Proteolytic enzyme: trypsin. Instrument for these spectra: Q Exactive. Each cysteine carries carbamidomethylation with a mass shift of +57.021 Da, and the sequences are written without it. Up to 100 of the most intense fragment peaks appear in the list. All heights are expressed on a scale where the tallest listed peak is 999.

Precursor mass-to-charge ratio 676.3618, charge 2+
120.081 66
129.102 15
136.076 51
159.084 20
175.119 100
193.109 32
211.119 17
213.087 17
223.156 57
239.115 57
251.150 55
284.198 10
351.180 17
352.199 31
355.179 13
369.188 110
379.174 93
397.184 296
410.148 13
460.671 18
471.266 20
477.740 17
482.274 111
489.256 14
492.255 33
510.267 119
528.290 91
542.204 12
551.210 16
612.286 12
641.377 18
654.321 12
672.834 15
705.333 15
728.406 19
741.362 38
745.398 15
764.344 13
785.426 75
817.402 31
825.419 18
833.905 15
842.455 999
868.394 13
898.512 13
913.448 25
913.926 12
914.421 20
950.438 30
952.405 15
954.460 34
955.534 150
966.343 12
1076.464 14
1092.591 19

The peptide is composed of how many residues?
A total of 12 residues.

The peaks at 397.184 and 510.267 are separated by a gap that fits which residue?
With a residue mass of 113.084, leucine or isoleucine (L/I) matches the gap of 113.083.

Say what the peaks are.
y1 (175.119), int(TH-CO) (211.119), int(HI-CO) (223.156), int(TH) (239.115), int(HI) (251.150), int(THI) (352.199), int(PAW) (355.179), a4 (369.188), b4-H2O (379.174), b4 (397.184), a5 (482.274), b9(2+) (489.256), b5-H2O (492.255), b5 (510.267), y6 (745.398), y7-NH3 (825.419), y7 (842.455), y8 (955.534), y9 (1092.591)

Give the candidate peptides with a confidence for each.
1. SATHIPAWLAER - very high, 99%

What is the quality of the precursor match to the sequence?
The computed m/z is 676.3595; the error is therefore +3.4 ppm.